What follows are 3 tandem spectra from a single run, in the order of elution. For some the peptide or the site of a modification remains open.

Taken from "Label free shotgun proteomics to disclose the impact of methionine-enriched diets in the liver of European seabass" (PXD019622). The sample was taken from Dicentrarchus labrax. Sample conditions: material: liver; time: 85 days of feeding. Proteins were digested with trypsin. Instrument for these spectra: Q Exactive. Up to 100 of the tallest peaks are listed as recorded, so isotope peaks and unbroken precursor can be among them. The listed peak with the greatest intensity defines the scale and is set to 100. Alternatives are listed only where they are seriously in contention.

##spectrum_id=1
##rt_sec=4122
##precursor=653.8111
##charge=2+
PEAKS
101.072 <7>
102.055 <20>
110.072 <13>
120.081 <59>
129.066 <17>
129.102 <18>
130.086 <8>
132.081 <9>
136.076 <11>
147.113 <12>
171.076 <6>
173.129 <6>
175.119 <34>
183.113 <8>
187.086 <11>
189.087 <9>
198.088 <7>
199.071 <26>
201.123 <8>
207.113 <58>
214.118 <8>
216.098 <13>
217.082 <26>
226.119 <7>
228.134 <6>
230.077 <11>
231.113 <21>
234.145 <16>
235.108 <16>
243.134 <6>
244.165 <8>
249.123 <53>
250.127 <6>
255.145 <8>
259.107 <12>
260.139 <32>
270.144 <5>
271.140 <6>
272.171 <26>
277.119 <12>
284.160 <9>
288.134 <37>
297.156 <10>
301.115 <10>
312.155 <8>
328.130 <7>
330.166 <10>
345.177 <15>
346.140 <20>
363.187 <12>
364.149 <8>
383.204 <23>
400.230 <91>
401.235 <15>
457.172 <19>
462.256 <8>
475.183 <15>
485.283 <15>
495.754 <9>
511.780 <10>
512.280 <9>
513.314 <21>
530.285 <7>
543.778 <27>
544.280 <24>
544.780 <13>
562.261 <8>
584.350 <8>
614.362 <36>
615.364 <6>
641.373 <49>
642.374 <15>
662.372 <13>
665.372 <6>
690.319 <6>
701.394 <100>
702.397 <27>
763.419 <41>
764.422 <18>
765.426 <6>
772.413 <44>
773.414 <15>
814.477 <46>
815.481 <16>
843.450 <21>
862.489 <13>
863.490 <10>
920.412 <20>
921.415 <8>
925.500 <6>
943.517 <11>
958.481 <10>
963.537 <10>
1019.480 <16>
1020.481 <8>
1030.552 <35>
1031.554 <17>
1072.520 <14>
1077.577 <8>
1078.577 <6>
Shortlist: {"SFNN(+0.98)AMGVNVPR": "80%", "SFN(+0.98)NAMGVNVPR": "15%"}
Localization is not certain.
From protein: UTP--glucose-1-phosphate uridylyltransferase (LOC127355046, A0A8C4E224); Measured neutral mass: 1305.608 Da
Ion assignments, taking the likeliest candidate: 175.12 y1+; 272.17 y2+; 485.28 y4+; 584.35 y5+; 641.37 y6+; 772.41 y7+; 843.45 y8+; 958.48 y9+; 1072.52 y10+; 235.11 b2+; 255.15 y2-NH3+; 207.11 a2+; 271.14 internal GVN; 301.12 internal NN(+0.98)A; 120.08 Imm-F; 642.37 y6+ iso1; 773.41 y7+ iso1

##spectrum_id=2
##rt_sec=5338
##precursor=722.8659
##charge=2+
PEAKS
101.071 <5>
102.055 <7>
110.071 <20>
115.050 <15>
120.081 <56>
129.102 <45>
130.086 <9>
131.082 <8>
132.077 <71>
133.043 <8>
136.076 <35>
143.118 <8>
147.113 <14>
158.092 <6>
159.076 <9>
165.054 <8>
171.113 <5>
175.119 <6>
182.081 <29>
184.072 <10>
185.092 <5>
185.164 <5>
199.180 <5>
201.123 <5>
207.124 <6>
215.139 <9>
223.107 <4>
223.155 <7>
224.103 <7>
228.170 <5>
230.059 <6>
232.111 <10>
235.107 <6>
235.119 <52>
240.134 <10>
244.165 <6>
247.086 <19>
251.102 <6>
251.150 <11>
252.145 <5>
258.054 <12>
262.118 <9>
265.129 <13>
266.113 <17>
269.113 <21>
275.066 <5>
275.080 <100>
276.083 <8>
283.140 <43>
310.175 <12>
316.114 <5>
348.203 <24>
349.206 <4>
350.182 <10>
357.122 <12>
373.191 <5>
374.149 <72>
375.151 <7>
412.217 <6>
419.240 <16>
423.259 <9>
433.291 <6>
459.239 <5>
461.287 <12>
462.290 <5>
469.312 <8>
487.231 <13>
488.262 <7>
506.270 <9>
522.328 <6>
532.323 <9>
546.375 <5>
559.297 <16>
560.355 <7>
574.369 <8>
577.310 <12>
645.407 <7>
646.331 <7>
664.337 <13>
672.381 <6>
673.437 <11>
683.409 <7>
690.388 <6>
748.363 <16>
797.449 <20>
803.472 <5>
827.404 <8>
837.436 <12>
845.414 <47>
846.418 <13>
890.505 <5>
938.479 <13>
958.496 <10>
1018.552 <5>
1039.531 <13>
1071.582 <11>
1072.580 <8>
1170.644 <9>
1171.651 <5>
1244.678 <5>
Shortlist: {"NC(+57.02)VILPHIASASY": "99%"}
Formula: C64H101N17O19S; Cleavages seen: 8 of 12; From protein: Glyoxylate reductase/hydroxypyruvate reductase (grhprb, A0A8C4IWT2); Measured neutral mass: 1443.717 Da; Order taken from the database: N1-C2, H7-A9, S10-A11
Ion assignments: 182.08 y1+; 269.11 y2+; 748.36 y7+; 845.41 y8+; 958.50 y9+; 1071.58 y10+; 1170.64 y11+; 275.08 b2+; 374.15 b3+; 487.23 b4+; 1018.55 b9+; 251.10 y2-H2O+; 827.40 y8-H2O+; 258.05 b2-NH3+; 357.12 b3-NH3+; 247.09 a2+; 459.24 a4+; 348.20 internal LPH; 373.19 internal C(+57.02)VI; 419.24 internal PHIA; 461.29 internal ILPH; 506.27 internal PHIAS; 577.31 internal PHIASA; 110.07 Imm-H; 133.04 Imm-C(cam); 136.08 Imm-Y; 276.08 b2+ iso1; 349.21 internal LPH iso1; 375.15 b3+ iso1; 462.29 internal ILPH iso1; 846.42 y8+ iso1; 1072.58 y10+ iso1; 1171.65 y11+ iso1

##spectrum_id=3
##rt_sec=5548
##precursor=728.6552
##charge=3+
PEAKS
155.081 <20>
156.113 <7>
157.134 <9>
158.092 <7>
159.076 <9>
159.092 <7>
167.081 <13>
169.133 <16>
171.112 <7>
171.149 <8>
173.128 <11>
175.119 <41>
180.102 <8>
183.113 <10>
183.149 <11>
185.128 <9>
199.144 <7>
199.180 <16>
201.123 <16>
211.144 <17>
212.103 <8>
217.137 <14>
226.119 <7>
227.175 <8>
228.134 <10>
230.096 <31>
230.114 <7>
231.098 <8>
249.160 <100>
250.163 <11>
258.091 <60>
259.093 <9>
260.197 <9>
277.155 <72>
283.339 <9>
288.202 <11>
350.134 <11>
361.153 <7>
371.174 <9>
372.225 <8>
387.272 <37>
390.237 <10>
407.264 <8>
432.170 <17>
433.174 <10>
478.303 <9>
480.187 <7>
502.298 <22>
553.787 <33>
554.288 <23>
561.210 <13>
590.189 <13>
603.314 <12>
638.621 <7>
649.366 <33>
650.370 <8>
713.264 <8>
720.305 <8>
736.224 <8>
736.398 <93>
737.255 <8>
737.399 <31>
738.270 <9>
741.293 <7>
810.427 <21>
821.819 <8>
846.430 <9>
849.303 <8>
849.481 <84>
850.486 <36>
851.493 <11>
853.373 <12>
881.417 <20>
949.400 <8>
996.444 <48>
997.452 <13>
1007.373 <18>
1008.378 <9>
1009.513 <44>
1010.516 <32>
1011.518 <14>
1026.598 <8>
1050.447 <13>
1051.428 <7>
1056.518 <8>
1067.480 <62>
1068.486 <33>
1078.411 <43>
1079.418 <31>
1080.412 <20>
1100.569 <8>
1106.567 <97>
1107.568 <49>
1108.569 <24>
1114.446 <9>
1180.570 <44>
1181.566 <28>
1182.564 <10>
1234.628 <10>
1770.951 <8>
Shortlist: {"MYHEC(+57.02)QTGAPC(+57.02)LSFDVLR": "90%"}
Formula: C93H142N26O29S3; Cleavages seen: 14 of 17; From protein: Glutamate-rich WD repeat-containing protein 1 (grwd1, A0A8C4DI60); Measured neutral mass: 2182.944 Da; Order taken from the database: M1-H3, C5-Q6
Ion assignments: 175.12 y1+; 288.20 y2+; 387.27 y3+; 502.30 y4+; 649.37 y5+; 736.40 y6+; 849.48 y7+; 1009.51 y8+; 1106.57 y9+; 553.79 y9++; 1234.63 y11+; 432.17 b3+; 561.21 b4+; 849.30 b6+; 1007.37 b8+; 1078.41 b9+; 158.09 y1-NH3+; 212.10 internal TGA-H2O; 226.12 internal GAP; 230.11 internal TGA; 350.13 internal SFD; 361.15 internal C(+57.02)LS; 371.17 internal PC(+57.02)L; 720.31 internal PC(+57.02)LSFD; 433.17 b3+ iso1; 554.29 y9++ iso1; 650.37 y5+ iso1; 737.40 y6+ iso1; 850.49 y7+ iso1; 851.49 y7+ iso2; 1008.38 b8+ iso1; 1010.52 y8+ iso1; 1011.52 y8+ iso2; 1079.42 b9+ iso1; 1107.57 y9+ iso1; 1108.57 y9+ iso2